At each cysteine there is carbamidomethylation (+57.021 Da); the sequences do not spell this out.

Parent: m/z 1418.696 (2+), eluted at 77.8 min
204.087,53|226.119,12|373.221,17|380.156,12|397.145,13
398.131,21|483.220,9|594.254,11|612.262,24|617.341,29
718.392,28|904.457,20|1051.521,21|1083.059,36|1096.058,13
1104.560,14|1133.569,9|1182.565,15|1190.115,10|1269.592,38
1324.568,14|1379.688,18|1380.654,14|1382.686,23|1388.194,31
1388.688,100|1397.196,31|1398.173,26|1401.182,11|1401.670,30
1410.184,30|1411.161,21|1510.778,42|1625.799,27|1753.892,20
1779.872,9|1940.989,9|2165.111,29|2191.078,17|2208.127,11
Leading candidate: not identified
Neutral mass: 2835.377 Da

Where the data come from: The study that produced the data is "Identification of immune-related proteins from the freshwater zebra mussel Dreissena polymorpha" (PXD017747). The material is from Dreissena polymorpha. The enzyme used for digestion was trypsin. For these measurements the instrument was Q Exactive HF.